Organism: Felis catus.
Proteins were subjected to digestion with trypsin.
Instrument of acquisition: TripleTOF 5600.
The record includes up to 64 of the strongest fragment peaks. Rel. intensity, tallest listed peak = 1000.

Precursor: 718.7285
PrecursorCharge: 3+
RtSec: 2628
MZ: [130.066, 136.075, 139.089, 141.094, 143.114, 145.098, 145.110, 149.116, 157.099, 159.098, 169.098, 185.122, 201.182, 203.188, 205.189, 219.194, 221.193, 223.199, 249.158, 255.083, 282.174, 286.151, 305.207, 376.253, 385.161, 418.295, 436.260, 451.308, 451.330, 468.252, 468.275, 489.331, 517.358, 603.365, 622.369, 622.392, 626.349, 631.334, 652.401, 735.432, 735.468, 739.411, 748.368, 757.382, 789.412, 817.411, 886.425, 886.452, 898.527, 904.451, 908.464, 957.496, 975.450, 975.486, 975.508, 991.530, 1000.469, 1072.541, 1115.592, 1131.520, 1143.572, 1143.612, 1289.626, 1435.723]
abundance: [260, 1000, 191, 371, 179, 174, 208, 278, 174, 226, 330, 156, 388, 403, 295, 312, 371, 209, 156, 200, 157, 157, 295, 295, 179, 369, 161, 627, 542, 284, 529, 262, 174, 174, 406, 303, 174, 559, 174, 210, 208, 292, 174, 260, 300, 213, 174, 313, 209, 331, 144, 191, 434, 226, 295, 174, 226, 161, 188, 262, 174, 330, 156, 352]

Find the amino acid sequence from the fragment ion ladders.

Converting the precursor at m/z 718.7285 (3+) to neutral mass gives 2153.164 Da.

In the y series, reading runs from the C-terminus and begins at water plus a proton (19.018):
y? 622.392: +603.374 = residues not identified by this step
y? 735.468: +113.076 = L/I
y? 898.527: +163.059 = Y
Subtracting the last y ion from MH+: 1255.64 = residues not identified by this step

With a proton (1.007) as the starting point, the b ladder from the N-terminus reads:
b1 468.275: +467.268 = Y with the terminal +304.21
b2 631.334: +163.059 = Y
b3 817.411: +186.077 = W
b4 904.451: +87.040 = S
b5 975.486: +71.035 = A
b6 1072.541: +97.055 = P
b7 1143.572: +71.031 = A

Joining the ladders at b 1143.572 and y 898.527: 113.08 = L/I

Together the steps give (itraq8)-YYWSAPALYL<gap 603.374>, with each open stretch written as its mass. Any L could be I.

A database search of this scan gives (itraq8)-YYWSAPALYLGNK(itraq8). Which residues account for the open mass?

GNK(itraq8) accounts for the 603.374 gap (calc. 603.365).
The whole peptide comes to 2153.177 Da, against 2153.164 measured.

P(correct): 99%
What each peak is: immonium Y (136.075), b1+ (468.275), y3+ (622.392), b2+ (631.334), y4+ (735.468), a3+ (789.412), b3+ (817.411), b4-H2O+ (886.452), y5+ (898.527), b4+ (904.451), b5+ (975.486), b6+ (1072.541), b7+ (1143.572)